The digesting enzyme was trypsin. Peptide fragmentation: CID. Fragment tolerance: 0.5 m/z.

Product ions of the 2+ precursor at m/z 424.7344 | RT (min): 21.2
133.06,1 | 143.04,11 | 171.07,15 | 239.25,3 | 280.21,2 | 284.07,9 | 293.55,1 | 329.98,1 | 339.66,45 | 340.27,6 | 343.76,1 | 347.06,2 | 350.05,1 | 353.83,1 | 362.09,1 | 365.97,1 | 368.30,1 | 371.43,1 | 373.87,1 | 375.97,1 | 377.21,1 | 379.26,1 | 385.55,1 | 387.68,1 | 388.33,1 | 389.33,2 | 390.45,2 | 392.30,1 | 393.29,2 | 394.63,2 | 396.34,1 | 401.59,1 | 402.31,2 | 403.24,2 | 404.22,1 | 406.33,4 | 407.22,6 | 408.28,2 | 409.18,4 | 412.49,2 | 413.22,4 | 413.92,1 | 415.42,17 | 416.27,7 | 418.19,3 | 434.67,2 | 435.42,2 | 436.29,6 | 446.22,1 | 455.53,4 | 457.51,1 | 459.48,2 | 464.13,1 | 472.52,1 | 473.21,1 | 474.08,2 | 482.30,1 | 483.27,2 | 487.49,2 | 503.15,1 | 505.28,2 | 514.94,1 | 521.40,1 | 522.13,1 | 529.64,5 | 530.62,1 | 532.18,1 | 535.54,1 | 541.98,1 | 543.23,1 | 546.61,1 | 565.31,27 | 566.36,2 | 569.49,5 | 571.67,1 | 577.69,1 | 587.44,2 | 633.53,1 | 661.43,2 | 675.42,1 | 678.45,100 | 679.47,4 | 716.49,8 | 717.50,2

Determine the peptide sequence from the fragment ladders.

A neutral mass of 847.454 Da follows from the precursor at m/z 424.7344 with charge 2+.

y series, reading in from the C-terminus, initial value water plus a proton (19.018):
y2 280.21: +261.19 = a gap, perhaps C(+57.02) + T, or F + N, or M(+15.99) + N
y3 436.29: +156.08 = R
y4 565.31: +129.02 = E
y5 678.45: +113.14 = L/I
Spacing between the final y ion and MH+: 170.01 = a gap, perhaps A + V, or G + L/I

b series, read from the N-terminus, beginning at a proton (1.007):
b2 171.07: +170.06 = a gap, perhaps A + V, or G + L/I
b3 284.07: +113.00 = L/I
b4 413.22: +129.15 = E
b5 569.49: +156.27 = R
b6 716.49: +147.00 = F
Mass difference, last b ion to MH+ minus H2O: 113.96 = N

Partial sequence: [170.06 Da]LERFN. Leu and Ile weigh the same, so both are written L.

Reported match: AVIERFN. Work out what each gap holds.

The gap of 170.06 is AV, calculated 170.106.
Total: 847.455 Da calculated, 847.454 Da from the precursor.

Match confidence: 99%
Ions assigned: 143.04 is a2, 171.07 is b2, 280.21 is y2, 284.07 is b3, 339.66 is y5^2+, 389.33 is y6^2+, 413.22 is b4, 418.19 is y3-H2O, 436.29 is y3, 565.31 is y4, 566.36 is y4 iso1, 569.49 is b5, 678.45 is y5, 679.47 is y5 iso1, 716.49 is b6, 717.50 is b6 iso1